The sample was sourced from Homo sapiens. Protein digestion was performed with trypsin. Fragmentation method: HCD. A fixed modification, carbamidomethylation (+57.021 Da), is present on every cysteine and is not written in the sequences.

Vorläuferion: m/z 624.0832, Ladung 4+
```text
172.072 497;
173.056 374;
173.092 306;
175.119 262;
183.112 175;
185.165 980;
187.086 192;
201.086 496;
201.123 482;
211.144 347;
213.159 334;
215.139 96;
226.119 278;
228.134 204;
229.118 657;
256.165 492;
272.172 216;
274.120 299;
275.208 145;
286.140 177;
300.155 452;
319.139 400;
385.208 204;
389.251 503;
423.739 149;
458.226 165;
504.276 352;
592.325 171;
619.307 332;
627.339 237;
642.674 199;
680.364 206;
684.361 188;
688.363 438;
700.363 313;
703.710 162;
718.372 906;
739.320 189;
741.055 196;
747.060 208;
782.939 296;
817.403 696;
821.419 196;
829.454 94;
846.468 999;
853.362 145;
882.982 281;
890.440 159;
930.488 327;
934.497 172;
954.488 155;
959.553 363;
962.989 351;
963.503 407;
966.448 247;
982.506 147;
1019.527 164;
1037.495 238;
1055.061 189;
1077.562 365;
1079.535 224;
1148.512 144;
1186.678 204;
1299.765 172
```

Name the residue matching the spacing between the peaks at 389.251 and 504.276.
gap=115.025; residue=aspartate (D); residue mass=115.027

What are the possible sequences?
{"[Carbamyl]-LVEALCAEHQINLIKVDDNKK": "99%"}

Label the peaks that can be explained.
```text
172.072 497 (unassigned);
173.056 374 (unassigned);
173.092 306 (unassigned);
175.119 262 (unassigned);
183.112 175 (unassigned);
185.165 980 (unassigned);
187.086 192 (unassigned);
201.086 496 (unassigned);
201.123 482 (unassigned);
211.144 347 (unassigned);
213.159 334 (unassigned);
215.139 96 (unassigned);
226.119 278 (unassigned);
228.134 204 (unassigned);
229.118 657 (unassigned);
256.165 492 (b2);
272.172 216 (unassigned);
274.120 299 (unassigned);
275.208 145 (y2);
286.140 177 (unassigned);
300.155 452 (int(VEA));
319.139 400 (unassigned);
385.208 204 (b3);
389.251 503 (y3);
423.739 149 (y7²⁺);
458.226 165 (int(KVDD));
504.276 352 (y4);
592.325 171 (unassigned);
619.307 332 (y5);
627.339 237 (unassigned);
642.674 199 (unassigned);
680.364 206 (unassigned);
684.361 188 (unassigned);
688.363 438 (unassigned);
700.363 313 (y6-H2O);
703.710 162 (y18³⁺);
718.372 906 (y6);
739.320 189 (unassigned);
741.055 196 (unassigned);
747.060 208 (unassigned);
782.939 296 (y13²⁺);
817.403 696 (unassigned);
821.419 196 (unassigned);
829.454 94 (unassigned);
846.468 999 (y7);
853.362 145 (unassigned);
882.982 281 (y15²⁺);
890.440 159 (unassigned);
930.488 327 (unassigned);
934.497 172 (unassigned);
954.488 155 (y16-NH3²⁺);
959.553 363 (y8);
962.989 351 (y16²⁺);
963.503 407 (unassigned);
966.448 247 (unassigned);
982.506 147 (unassigned);
1019.527 164 (unassigned);
1037.495 238 (unassigned);
1055.061 189 (y18²⁺);
1077.562 365 (unassigned);
1079.535 224 (unassigned);
1148.512 144 (unassigned);
1186.678 204 (y10);
1299.765 172 (y11)
```

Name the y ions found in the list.
y2, y3, y4, y5, y6, y7, y8, y10, y11, y13, y15, y16 and y18.